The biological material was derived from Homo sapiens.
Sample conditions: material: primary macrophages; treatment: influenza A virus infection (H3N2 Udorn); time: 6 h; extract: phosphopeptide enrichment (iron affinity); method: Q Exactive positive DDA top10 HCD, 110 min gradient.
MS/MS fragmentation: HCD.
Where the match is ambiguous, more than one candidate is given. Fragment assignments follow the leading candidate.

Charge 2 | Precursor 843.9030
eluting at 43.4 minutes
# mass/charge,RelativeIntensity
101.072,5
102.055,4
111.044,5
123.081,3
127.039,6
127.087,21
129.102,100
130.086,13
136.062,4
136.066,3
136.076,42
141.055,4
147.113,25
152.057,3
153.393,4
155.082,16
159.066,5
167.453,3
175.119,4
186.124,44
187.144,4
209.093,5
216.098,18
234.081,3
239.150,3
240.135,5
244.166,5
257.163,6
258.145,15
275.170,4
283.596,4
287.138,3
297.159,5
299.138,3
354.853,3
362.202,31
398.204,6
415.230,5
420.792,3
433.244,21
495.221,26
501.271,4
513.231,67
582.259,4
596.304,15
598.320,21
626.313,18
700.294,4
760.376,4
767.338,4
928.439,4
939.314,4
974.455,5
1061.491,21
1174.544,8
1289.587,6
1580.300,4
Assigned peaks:
* 129.10 = y(1)-H2O
* 513.23 = b(5)
* 186.12 = int GK
* 136.08 = imm(Y)
* 362.20 = y(3)
* 495.22 = b(5)-H2O
* 147.11 = y(1)
* 433.24 = y(4)
* 598.32 = a(6)
* 1061.49 = y(9)
* 626.31 = b(6)
* 216.10 = int TN
* 596.30 = y(5)
* 258.15 = y(2)-NH3
* 130.09 = y(1)-NH3
* 1289.59 = y(11)
* 257.16 = y(2)-H2O
* 398.20 = b(4)
* 974.46 = y(8)
* 415.23 = y(4)-H2O
* 101.07 = imm(Q)
* 275.17 = y(2)
* 928.44 = b(9)
Interpretation: [Gln->pyro-Glu]-QTGKDISTNYYASQK (0.99)
Calculated mass: 1685.7897 Da | Matched intensity: 76% | From protein: Endoplasmin (HSP90B1, P14625) | Protein's organism: Homo sapiens | Residues whose order the peaks leave open: Q1-K4, T8-N9